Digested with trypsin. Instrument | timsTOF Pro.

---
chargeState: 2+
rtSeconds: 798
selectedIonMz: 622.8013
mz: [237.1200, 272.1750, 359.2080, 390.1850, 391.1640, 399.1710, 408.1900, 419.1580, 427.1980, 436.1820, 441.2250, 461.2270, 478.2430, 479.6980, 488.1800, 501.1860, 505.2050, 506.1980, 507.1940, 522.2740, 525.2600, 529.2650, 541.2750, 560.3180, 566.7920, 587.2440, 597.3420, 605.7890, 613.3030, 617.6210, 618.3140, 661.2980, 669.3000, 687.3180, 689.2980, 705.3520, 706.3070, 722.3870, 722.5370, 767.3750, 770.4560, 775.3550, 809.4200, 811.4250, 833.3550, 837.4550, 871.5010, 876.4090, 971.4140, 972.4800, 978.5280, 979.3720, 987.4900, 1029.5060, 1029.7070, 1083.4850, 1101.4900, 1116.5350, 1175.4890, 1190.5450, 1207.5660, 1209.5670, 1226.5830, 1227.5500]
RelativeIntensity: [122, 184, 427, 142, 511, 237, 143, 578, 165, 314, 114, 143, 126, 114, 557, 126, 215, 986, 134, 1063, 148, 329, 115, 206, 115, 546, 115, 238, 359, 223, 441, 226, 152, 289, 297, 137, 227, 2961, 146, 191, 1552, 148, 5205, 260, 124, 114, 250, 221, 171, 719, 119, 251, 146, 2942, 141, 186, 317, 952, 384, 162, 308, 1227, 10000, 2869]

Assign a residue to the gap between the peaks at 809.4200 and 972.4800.
Taking the difference yields 163.0600, in agreement with tyrosine (Y), residue mass 163.0633.

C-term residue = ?
Arginine, i.e. R.

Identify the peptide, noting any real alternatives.
- QSGYSVTYSPR (confident, 99%)

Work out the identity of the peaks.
[(272.18, "y2"), (359.21, "y3"), (522.27, "y4"), (722.39, "y6"), (809.42, "y7"), (972.48, "y8"), (1029.51, "y9"), (1116.54, "y10"), (436.18, "b4"), (705.35, "y6-NH3"), (419.16, "b4-NH3"), (505.21, "b5-H2O"), (506.20, "b5-NH3"), (706.31, "b7-NH3"), (408.19, "a4")]

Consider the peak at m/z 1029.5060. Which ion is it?
The ion y9 accounts for m/z 1029.5060: the last 9 residues (GYSVTYSPR), charge 1+.

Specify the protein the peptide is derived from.
Beta-galactosidase (AM587_10015979, A0A0W8AXP5), residues 1596 to 1606 (shared; other genes: 4).

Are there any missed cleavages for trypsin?
No site was missed.

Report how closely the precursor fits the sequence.
The calculated value is m/z 622.7989, and the resulting error is +3.8 ppm.